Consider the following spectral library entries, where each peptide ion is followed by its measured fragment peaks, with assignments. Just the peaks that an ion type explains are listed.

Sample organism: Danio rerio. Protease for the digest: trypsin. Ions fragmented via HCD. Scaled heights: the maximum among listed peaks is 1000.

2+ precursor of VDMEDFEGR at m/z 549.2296
(120.081;124) (Imm-F)
(158.093;83) (y1-NH3+)
(175.119;321) (y1+)
(187.108;392) (a2+)
(215.103;455) (b2+)
(215.114;35) (y2-NH3+)
(219.081;347) (int(DM-CO))
(232.141;300) (y2+)
(233.096;122) (int(ME-CO))
(247.076;48) (int(DM))
(261.091;115) (int(ME))
(328.132;35) (b3-H2O+)
(346.143;42) (b3+)
(361.184;111) (y3+)
(376.118;99) (int(DME))
(508.252;568) (y4+)
(606.252;36) (y5-NH3+)
(623.278;776) (y5+)
(734.312;158) (y6-H2O+)
(752.323;821) (y6+)
(883.364;973) (y7+)
(980.377;72) (y8-H2O+)
(998.391;1000) (y8+)
How sure: 90%

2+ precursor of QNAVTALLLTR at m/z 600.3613
(143.118;68) (int(AV-CO))
(171.113;61) (int(AV))
(173.093;42) (int(TA))
(175.120;117) (y1+)
(183.114;42) (int(VT-H2O))
(201.124;56) (int(VT))
(225.099;142) (b2-H2O+)
(226.083;181) (b2-NH3+)
(243.109;119) (b2+)
(259.143;28) (y2-NH3+)
(276.166;54) (y2+)
(285.157;58) (int(NAV))
(286.176;34) (int(TAL))
(296.136;119) (b3-H2O+)
(297.120;262) (b3-NH3+)
(314.147;151) (b3+)
(389.253;64) (y3+)
(395.205;37) (b4-H2O+)
(502.335;177) (y4+)
(591.355;411) (prec-H2O++)
(615.419;180) (y5+)
(686.457;310) (y6+)
(787.505;1000) (y7+)
(886.574;358) (y8+)
(957.613;374) (y9+)
(1071.654;110) (y10+)
How sure: 99%